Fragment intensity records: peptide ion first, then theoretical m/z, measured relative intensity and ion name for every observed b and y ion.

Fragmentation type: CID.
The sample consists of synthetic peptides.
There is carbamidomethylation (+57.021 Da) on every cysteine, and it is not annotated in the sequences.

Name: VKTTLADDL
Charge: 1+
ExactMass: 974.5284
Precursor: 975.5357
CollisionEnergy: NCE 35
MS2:
329.218[3] (b3)
430.266[4] (b4)
433.193[3] (y4)
543.350[25] (b5)
546.277[7] (y5)
614.387[44] (b6)
647.325[9] (y6)
729.414[79] (b7)
748.372[17] (y7)
844.441[100] (b8)
876.467[4] (y8)

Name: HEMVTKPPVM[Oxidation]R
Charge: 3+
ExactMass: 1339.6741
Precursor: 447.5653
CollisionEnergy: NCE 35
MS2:
175.119[2] (y1)
249.112[5] (b4²⁺)
259.641[3] (y4²⁺)
267.109[15] (b2)
299.636[2] (b5²⁺)
308.168[100] (y5²⁺)
363.684[2] (b6²⁺)
372.215[3] (y6²⁺)
398.149[8] (b3)
412.210[46] (b7²⁺)
421.223[2] (y3)
422.739[4] (y7²⁺)
460.737[2] (b8²⁺)
472.273[5] (y8²⁺)
497.218[17] (b4)
518.276[26] (y4)
537.794[41] (y9²⁺)
583.788[1] (b10²⁺)
598.265[19] (b5)
602.315[23] (y10²⁺)
615.328[52] (y5)
726.360[25] (b6)

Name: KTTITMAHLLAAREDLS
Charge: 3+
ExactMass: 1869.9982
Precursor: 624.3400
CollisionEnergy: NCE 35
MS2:
442.737[24] (b8²⁺)
444.282[1] (b4)
463.203[1] (y4)
494.277[3] (y9²⁺)
499.279[34] (b9²⁺)
555.821[24] (b10²⁺)
562.807[7] (y10²⁺)
591.339[16] (b11²⁺)
598.325[9] (y11²⁺)
619.305[3] (y5)
663.845[4] (y12²⁺)
676.370[3] (b6)
690.342[18] (y6)
704.908[4] (b13²⁺)
714.369[12] (y13²⁺)
747.407[7] (b7)
761.379[37] (y7)
769.430[9] (b14²⁺)
770.911[9] (y14²⁺)
821.435[34] (y15²⁺)
826.943[21] (b15²⁺)
871.959[100] (y16²⁺)
874.463[48] (y8)
883.485[28] (b16²⁺)
884.466[13] (b8)
987.547[13] (y9)
1124.606[1] (y10)

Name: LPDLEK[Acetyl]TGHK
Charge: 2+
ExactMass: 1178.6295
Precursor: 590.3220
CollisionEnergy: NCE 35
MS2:
211.144[2] (b2)
284.172[2] (y2)
306.677[2] (y5²⁺)
326.171[12] (b3)
341.193[3] (y3)
427.740[3] (y7²⁺)
439.255[6] (b4)
442.241[7] (y4)
485.254[17] (y8²⁺)
517.269[6] (b9²⁺)
533.780[100] (y9²⁺)
568.298[7] (b5)
612.346[12] (y5)
738.403[3] (b6)
741.389[16] (y6)
839.451[2] (b7)
854.473[12] (y7)
896.472[2] (b8)
969.500[18] (y8)
1033.531[10] (b9)
1066.553[5] (y9)

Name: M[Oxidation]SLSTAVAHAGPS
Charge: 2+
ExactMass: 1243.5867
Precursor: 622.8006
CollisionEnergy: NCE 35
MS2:
203.103[9] (y2)
235.075[25] (b2)
260.124[2] (y3)
331.161[5] (y4)
348.159[24] (b3)
355.185[4] (y8²⁺)
405.709[1] (y9²⁺)
435.191[8] (b4)
449.225[1] (y10²⁺)
468.220[16] (y5)
493.242[3] (b10²⁺)
505.767[22] (y11²⁺)
521.753[5] (b11²⁺)
536.238[4] (b5)
539.257[38] (y6)
549.283[2] (y12²⁺)
570.279[100] (b12²⁺)
607.276[4] (b6)
638.326[28] (y7)
706.344[8] (b7)
709.363[24] (y8)
777.381[5] (b8)
810.410[32] (y9)
897.442[60] (y10)
914.440[9] (b9)
985.477[6] (b10)
1010.527[39] (y11)
1042.499[17] (b11)
1097.559[2] (y12)

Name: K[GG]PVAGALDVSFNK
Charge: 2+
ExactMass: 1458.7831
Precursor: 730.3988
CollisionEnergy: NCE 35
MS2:
261.156[10] (y2)
340.198[28] (b2)
355.179[3] (y6²⁺)
408.224[11] (y3)
411.721[3] (y7²⁺)
439.266[58] (b3)
483.274[3] (b9²⁺)
495.256[34] (y4)
510.303[55] (b4)
511.269[9] (y10²⁺)
526.790[4] (b10²⁺)
567.325[10] (b5)
594.325[65] (y5)
600.325[3] (b11²⁺)
609.330[8] (y12²⁺)
638.362[17] (b6)
657.346[9] (b12²⁺)
709.352[24] (y6)
751.446[17] (b7)
822.436[20] (y7)
866.473[56] (b8)
893.473[10] (y8)
950.494[88] (y9)
965.541[33] (b9)
1021.531[100] (y10)
1052.573[16] (b10)
1120.600[59] (y11)
1199.642[18] (b11)
1217.652[40] (y12)
1313.685[10] (b12)

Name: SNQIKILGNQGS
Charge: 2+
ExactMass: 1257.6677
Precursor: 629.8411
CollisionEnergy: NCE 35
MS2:
202.082[3] (b2)
291.130[7] (y3)
330.141[13] (b3)
405.173[7] (y4)
408.732[2] (y8²⁺)
427.758[4] (b8²⁺)
443.225[25] (b4)
462.194[46] (y5)
484.780[2] (b9²⁺)
529.304[8] (y10²⁺)
548.809[33] (b10²⁺)
571.320[4] (b5)
575.278[27] (y6)
577.320[26] (b11²⁺)
586.325[2] (y11²⁺)
684.404[30] (b6)
688.362[13] (y7)
797.488[100] (b7)
816.457[31] (y8)
854.509[16] (b8)
929.541[13] (y9)
968.552[12] (b9)
1057.600[3] (y10)
1096.611[3] (b10)

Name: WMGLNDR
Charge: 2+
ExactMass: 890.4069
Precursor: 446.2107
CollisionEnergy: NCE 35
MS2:
175.119[1] (y1)
290.146[31] (y2)
318.127[24] (b2)
375.149[2] (b3)
404.189[5] (y3)
488.233[2] (b4)
517.273[5] (y4)
574.294[100] (y5)
705.335[8] (y6)
717.302[1] (b6)

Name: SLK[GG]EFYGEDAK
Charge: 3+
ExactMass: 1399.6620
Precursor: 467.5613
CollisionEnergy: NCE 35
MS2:
147.113[1] (y1)
201.123[16] (b2)
218.150[13] (y2)
260.124[4] (y5²⁺)
286.656[2] (b4²⁺)
333.177[4] (y3)
341.656[24] (y6²⁺)
360.190[9] (b5²⁺)
415.190[11] (y7²⁺)
441.721[43] (b6²⁺)
443.261[11] (b3)
462.219[2] (y4)
479.711[2] (y8²⁺)
519.241[89] (y5)
534.753[3] (b8²⁺)
572.304[7] (b4)
592.267[22] (b9²⁺)
600.780[100] (y9²⁺)
627.786[1] (b10²⁺)
657.322[5] (y10²⁺)
682.304[28] (y6)
719.372[14] (b5)
829.373[2] (y7)
882.436[3] (b6)

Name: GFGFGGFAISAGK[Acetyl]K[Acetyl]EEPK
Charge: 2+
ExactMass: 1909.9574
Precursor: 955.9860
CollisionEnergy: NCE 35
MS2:
373.208[2] (y3)
466.208[2] (b5)
502.251[3] (y4)
523.230[2] (b6)
670.298[2] (b7)
672.356[12] (y5)
694.875[1] (y12²⁺)
705.364[1] (b14²⁺)
723.385[16] (y13²⁺)
741.336[7] (b8)
751.896[1] (y14²⁺)
769.886[1] (b15²⁺)
825.430[6] (y15²⁺)
842.462[7] (y6)
854.420[30] (b9)
882.933[2] (b17²⁺)
899.483[37] (y7)
927.475[3] (y17²⁺)
941.452[7] (b10)
970.520[21] (y8)
1012.489[7] (b11)
1057.552[100] (y9)
1069.510[2] (b12)
1170.636[32] (y10)
1239.616[5] (b13)
1241.674[31] (y11)
1388.742[7] (y12)
1409.721[4] (b14)
1445.763[6] (y13)
1502.785[9] (y14)
1538.764[7] (b15)
1649.853[2] (y15)
1667.806[15] (b16)

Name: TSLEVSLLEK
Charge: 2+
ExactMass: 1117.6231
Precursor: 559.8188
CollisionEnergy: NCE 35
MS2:
189.087[20] (b2)
276.155[9] (y2)
302.171[7] (b3)
389.239[18] (y3)
409.237[3] (y7²⁺)
431.214[37] (b4)
465.779[85] (y8²⁺)
502.324[29] (y4)
509.295[7] (y9²⁺)
530.282[30] (b5)
589.356[91] (y5)
617.314[8] (b6)
688.424[100] (y6)
730.398[6] (b7)
817.467[94] (y7)
843.482[6] (b8)
930.551[90] (y8)
972.525[7] (b9)
1017.583[5] (y9)

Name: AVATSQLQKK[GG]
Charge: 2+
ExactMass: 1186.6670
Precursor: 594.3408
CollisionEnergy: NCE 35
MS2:
171.113[4] (b2)
242.150[15] (b3)
261.156[39] (y1)
343.198[15] (b4)
379.730[4] (y5²⁺)
389.251[60] (y2)
423.246[4] (y6²⁺)
430.230[7] (b5)
464.267[5] (b9²⁺)
473.769[26] (y7²⁺)
509.288[100] (y8²⁺)
517.309[52] (y3)
558.288[29] (b6)
558.822[11] (y9²⁺)
630.393[57] (y4)
671.372[30] (b7)
758.452[23] (y5)
799.431[28] (b8)
845.484[48] (y6)
927.526[22] (b9)
946.532[23] (y7)
1017.569[16] (y8)

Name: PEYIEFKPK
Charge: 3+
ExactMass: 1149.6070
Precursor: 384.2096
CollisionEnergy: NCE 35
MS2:
147.113[4] (y1)
186.634[1] (y3²⁺)
227.103[22] (b2)
244.166[33] (y2)
260.168[100] (y4²⁺)
324.689[3] (y5²⁺)
372.261[22] (y3)
390.166[16] (b3)
454.232[5] (b7²⁺)
462.763[24] (y7²⁺)
502.758[7] (b8²⁺)
503.250[46] (b4)
519.329[56] (y4)
527.284[27] (y8²⁺)
632.293[27] (b5)
648.372[25] (y5)
761.456[4] (y6)
779.361[4] (b6)
907.456[2] (b7)

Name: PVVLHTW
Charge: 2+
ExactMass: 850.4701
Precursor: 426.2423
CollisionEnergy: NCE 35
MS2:
197.128[41] (b2)
205.097[26] (y1)
273.674[5] (b5²⁺)
296.197[16] (b3)
306.145[36] (y2)
324.197[31] (b6²⁺)
328.182[1] (y5²⁺)
377.716[2] (y6²⁺)
409.281[18] (b4)
443.204[7] (y3)
546.340[34] (b5)
556.288[14] (y4)
647.388[14] (b6)
655.356[100] (y5)
754.425[11] (y6)